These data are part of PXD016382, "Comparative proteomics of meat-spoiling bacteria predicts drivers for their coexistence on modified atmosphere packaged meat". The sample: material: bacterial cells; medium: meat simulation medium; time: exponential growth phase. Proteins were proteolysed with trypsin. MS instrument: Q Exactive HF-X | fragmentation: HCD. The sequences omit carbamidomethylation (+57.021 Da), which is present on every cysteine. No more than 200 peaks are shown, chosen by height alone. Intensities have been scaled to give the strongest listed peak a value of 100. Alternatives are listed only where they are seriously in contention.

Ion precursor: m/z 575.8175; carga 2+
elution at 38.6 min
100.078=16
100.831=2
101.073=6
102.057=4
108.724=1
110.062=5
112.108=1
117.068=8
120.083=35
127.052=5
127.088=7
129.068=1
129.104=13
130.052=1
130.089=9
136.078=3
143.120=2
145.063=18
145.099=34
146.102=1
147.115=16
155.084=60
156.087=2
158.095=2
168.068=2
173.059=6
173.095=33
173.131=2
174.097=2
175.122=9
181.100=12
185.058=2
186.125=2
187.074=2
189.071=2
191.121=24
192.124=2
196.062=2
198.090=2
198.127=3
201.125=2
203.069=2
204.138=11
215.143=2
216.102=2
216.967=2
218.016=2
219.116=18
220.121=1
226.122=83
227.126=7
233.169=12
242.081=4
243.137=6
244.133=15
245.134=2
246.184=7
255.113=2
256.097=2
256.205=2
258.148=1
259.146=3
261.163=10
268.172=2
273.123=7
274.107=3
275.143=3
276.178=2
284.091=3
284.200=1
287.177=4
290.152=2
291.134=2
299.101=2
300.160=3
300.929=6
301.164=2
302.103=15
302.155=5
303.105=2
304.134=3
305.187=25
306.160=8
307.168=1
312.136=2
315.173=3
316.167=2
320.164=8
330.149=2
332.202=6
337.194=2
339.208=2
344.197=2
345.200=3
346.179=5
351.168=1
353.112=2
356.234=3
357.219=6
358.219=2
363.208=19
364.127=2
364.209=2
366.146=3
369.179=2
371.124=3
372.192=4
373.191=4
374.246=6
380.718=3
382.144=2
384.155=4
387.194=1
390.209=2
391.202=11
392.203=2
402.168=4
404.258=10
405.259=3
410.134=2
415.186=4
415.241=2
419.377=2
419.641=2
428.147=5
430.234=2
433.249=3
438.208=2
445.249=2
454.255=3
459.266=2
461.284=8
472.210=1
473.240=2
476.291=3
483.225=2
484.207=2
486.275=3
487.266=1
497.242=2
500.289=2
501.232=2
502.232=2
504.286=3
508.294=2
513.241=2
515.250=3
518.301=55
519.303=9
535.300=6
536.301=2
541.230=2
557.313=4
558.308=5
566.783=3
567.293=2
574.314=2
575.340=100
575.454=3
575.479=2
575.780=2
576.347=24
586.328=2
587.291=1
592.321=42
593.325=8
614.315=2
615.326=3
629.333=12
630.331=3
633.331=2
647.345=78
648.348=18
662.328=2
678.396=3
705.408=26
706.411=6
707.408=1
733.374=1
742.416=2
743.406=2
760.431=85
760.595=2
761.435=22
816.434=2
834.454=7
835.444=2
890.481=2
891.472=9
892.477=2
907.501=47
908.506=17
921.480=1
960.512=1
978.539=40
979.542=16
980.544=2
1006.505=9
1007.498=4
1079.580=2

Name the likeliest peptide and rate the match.
ATAFLEGSQVK 0.99

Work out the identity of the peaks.
y1 = 147.115, y2 = 246.184, y3 = 374.246, y5 = 518.301, y6 = 647.345, y7 = 760.431, y7++ = 380.718, y8 = 907.501, y8++ = 454.255, y9 = 978.539, y10 = 1079.580, b2 = 173.095, b3 = 244.133, b4 = 391.202, b5 = 504.286, b6 = 633.331, y1-H2O = 129.104, y1-NH3 = 130.089, y3-H2O = 356.234, y3-NH3 = 357.219, y5-H2O = 500.289, y6-H2O = 629.333, y6-H2O++ = 315.173, y7-H2O = 742.416, y7-NH3 = 743.406, y8-NH3 = 890.481, y8-H2O++ = 445.249, b2-H2O = 155.084, b3-H2O = 226.122, b4-H2O = 373.191, b5-H2O = 486.275, b6-H2O = 615.326, a2 = 145.099, a4 = 363.208, a5 = 476.291, int GS-CO = 117.068, int GS-H2O = 127.052, int GS = 145.063, int EG = 187.074, int AF-CO = 191.121, int SQ-H2O = 198.090, int LE-CO = 215.143, int SQ = 216.102, int AF = 219.116, int FL-CO = 233.169, int LE = 243.137, int GSQ-H2O = 255.113, int EGS-H2O = 256.097, int FL = 261.163, int GSQ = 273.123, int EGS = 274.107, int LEG = 300.160, int TAF-H2O = 302.155, int TAF = 320.164, int AFL = 332.202, int GSQV = 372.192, int LEGS = 387.194, int FLE = 390.209, int EGSQ = 402.168, int TAFL = 433.249, immonium Q = 101.073, immonium E = 102.057, immonium F = 120.083, a2 13C = 146.102, b2-H2O 13C = 156.087, b2 13C = 174.097, int AF-CO 13C = 192.124, int AF 13C = 220.121, b3-H2O 13C = 227.126, b3 13C = 245.134, y3-NH3 13C = 358.219, a4 13C = 364.209, b4 13C = 392.203, y5 13C = 519.303, y6-H2O 13C = 630.331, y6 13C = 648.348, y7 13C = 761.435, y8 13C = 908.506, y9 13C = 979.542, y9 13C2 = 980.544